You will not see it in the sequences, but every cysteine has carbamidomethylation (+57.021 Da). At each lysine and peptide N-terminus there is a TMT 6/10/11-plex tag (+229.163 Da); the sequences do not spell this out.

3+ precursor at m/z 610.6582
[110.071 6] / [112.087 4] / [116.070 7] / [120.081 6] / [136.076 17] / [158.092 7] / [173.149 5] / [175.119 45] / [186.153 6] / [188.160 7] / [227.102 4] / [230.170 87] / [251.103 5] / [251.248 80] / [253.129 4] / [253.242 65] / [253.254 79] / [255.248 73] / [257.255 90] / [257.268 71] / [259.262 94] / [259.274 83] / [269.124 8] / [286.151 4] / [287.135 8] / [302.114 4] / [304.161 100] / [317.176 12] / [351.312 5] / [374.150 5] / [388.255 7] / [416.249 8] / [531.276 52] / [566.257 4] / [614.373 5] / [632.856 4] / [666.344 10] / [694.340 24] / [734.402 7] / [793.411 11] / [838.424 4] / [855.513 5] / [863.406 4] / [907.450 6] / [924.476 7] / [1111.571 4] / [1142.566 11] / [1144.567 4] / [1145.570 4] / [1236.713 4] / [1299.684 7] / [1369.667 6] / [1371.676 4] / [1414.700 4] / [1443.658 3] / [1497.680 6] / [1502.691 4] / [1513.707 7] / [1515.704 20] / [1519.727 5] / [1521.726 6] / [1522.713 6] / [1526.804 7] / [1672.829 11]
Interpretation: WDYVNKFDER, 99%
Molecular formula: C79[13C]8H126N18[15N]2O23; Monoisotopic mass: 1828.9514 Da; Error: +0.8 ppm; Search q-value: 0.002; Protein: Dermatopontin (MGAL_10B003483, A0A8B6EBN9); Species: Mytilus galloprovincialis; Measured neutral mass: 1828.953 Da; Termini: one end was not made by the enzyme
Ions assigned:
| m/z | ion |
|---|---|
| 112.087 | imm R-NH3 |
| 120.081 | imm F |
| 136.076 | imm Y |
| 158.092 | y(1)-NH3 |
| 175.119 | y(1) |
| 230.170 | tag ion |
| 286.151 | y(2)-H2O |
| 287.135 | y(2)-NH3 |
| 304.161 | y(2) |
| 388.255 | a(1) |
| 416.249 | b(1) |
| 531.276 | b(2) |
| 566.257 | y(4) |
| 632.856 | b(6)^2 |
| 666.344 | a(3) |
| 694.340 | b(3) |
| 734.402 | NKFD internal |
| 793.411 | b(4) |
| 907.450 | b(5) |
| 1299.684 | y(8) |
| 1526.804 | b(8) |

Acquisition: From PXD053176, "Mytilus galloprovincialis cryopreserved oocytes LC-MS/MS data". Sample source (organism): Mytilus galloprovincialis. Conditions of this sample: material: oocytes; multiplexed conditions: seawater control, DMSO 1.5 M, ethylene glycol 1.5 M, each cryoprotectant with flash freezing or monitored slow freezing; fraction: 6. Proteins were subjected to digestion with trypsin. Spectrometer: LTQ Orbitrap Elite.